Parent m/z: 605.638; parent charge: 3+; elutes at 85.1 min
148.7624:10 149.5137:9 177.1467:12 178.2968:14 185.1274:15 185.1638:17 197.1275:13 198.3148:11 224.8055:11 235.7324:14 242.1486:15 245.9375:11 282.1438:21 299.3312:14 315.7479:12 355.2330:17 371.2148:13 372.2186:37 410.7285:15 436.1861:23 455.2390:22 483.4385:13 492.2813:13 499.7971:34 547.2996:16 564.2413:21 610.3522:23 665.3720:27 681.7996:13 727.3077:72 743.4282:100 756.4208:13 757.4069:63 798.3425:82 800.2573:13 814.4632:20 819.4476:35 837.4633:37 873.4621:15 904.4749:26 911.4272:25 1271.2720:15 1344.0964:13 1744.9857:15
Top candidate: (+57.02)-LALTTAEFLAYQC(+57.02)EK
Reliability: likely
Fragment matches:
148.7624 10 unassigned
149.5137 9 unassigned
177.1467 12 unassigned
178.2968 14 unassigned
185.1274 15 unassigned
185.1638 17 unassigned
197.1275 13 unassigned
198.3148 11 unassigned
224.8055 11 unassigned
235.7324 14 unassigned
242.1486 15 b2
245.9375 11 unassigned
282.1438 21 unassigned
299.3312 14 unassigned
315.7479 12 unassigned
355.2330 17 b3
371.2148 13 unassigned
372.2186 37 unassigned
410.7285 15 unassigned
436.1861 23 y3
455.2390 22 unassigned
483.4385 13 unassigned
492.2813 13 unassigned
499.7971 34 unassigned
547.2996 16 unassigned
564.2413 21 y4
610.3522 23 b6-H2O
665.3720 27 unassigned
681.7996 13 unassigned
727.3077 72 y5
743.4282 100 unassigned
756.4208 13 unassigned
757.4069 63 b7
798.3425 82 y6
800.2573 13 unassigned
814.4632 20 unassigned
819.4476 35 unassigned
837.4633 37 unassigned
873.4621 15 unassigned
904.4749 26 b8
911.4272 25 y7
1271.2720 15 unassigned
1344.0964 13 unassigned
1744.9857 15 unassigned

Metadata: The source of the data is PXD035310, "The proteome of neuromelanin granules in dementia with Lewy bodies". organism=Homo sapiens. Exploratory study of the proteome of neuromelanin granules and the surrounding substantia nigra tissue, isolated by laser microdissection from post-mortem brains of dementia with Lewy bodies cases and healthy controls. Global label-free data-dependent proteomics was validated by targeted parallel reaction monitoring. Enzymatic digestion was performed using trypsin. MS instrument: Orbitrap Fusion Lumos | fragmentation: HCD.